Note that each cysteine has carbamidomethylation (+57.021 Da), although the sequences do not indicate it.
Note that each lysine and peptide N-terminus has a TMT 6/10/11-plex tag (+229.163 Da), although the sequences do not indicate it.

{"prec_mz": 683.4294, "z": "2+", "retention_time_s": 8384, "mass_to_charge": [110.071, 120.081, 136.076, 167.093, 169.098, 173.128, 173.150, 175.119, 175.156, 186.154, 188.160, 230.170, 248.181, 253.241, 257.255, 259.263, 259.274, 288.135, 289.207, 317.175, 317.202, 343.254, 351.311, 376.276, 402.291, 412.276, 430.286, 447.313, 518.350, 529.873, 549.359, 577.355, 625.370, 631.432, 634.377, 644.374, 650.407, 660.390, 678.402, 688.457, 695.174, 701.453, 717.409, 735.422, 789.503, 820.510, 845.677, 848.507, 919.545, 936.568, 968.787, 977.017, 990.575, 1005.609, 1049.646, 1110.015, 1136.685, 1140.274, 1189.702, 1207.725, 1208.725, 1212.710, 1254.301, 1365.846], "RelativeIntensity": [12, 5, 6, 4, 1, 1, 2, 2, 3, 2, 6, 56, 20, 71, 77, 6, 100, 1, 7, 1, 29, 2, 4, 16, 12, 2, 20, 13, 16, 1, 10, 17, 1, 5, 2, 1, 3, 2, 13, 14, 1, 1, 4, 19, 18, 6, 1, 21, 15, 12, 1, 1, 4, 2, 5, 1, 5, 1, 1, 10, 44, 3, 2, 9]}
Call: SLFTGLAAK
Reliability: 99%
Could also be: none
Theoretical neutral mass: 1364.8433 Da | Bond coverage: 8 of 8 | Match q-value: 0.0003 | Protein's organism: Mytilus galloprovincialis | Observed mass: 1364.844 Da
Assignments:
- 230.170: intact tag
- 317.202: b1
- 848.507: b6
- 430.286: b2
- 735.422: b5
- 789.503: y6
- 577.355: b3
- 376.276: y1
- 518.350: y3
- 919.545: b7
- 688.457: y5
- 447.313: y2
- 678.402: b4
- 936.568: y7
- 402.291: a2
- 549.359: a3
- 1365.846: parent
- 289.207: a1
- 820.510: a6
- 120.081: imm(F)
- 631.432: y4
- 1049.646: y8
- 717.409: b5-H2O
- 990.575: b8
- 650.407: a4
- 660.390: b4-H2O
- 412.276: b2-H2O

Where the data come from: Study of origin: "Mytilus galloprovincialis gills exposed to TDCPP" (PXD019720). Sample species: Mytilus galloprovincialis. The sample: run type: fraction series; material: gills; mixed conditions: control, solvent control (acetone) and TDCPP 10 µg/L at 7 and 28 days; extract: high pH reversed-phase peptide fraction; fraction: fraction 8. Digestion was done with trypsin. Instrument for these spectra: LTQ Orbitrap Elite.